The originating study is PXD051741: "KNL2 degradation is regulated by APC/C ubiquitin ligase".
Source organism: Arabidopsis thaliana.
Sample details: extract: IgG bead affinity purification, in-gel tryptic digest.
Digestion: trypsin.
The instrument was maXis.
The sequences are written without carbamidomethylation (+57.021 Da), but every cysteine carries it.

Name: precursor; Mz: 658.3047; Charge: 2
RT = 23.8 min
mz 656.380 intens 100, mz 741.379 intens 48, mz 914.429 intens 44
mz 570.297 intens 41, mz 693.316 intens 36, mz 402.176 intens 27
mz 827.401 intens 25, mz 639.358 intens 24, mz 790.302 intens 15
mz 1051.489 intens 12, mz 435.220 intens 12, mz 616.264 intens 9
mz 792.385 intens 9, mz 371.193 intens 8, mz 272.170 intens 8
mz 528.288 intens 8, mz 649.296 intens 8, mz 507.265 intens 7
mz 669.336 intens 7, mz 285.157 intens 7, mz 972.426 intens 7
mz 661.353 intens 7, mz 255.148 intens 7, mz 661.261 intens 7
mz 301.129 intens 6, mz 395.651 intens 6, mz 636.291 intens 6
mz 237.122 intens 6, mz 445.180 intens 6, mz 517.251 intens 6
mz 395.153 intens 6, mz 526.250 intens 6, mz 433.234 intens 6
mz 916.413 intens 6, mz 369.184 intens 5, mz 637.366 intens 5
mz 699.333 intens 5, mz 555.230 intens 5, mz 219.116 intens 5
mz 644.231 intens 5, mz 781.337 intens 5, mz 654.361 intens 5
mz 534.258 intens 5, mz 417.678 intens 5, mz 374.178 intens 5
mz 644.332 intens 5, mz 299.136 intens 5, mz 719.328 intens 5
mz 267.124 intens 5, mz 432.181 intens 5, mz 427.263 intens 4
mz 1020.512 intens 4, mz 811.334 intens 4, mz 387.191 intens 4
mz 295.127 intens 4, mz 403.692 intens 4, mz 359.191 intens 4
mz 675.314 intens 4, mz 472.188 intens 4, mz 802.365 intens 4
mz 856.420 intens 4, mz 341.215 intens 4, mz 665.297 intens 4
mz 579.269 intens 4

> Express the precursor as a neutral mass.
Result 1314.595 Da; calc: (m/z − 1.00728) × 2.

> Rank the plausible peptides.
TYHSQEPSNPR
How sure: 0.99

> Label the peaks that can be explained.
272.170 (y2) | 570.297 (y5) | 699.333 (y6) | 827.401 (y7) | 914.429 (y8) | 1051.489 (y9) | 526.250 (y9++) | 402.176 (b3) | 255.148 (y2-NH3) | 369.184 (y3-NH3) | 237.122 (a2) | 374.178 (a3) | 649.296 (precursor-H2O++) | 299.136 (PSN internal)

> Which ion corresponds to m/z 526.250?
Ion: y9++. m/z: 526.250. Corresponds to the last 9 residues (HSQEPSNPR), charge 2+.

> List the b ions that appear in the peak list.
b3.

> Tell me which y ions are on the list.
y2, y5, y6, y7, y8 and y9.

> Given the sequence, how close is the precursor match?
Error -0.3 ppm vs. calculated m/z 658.3049.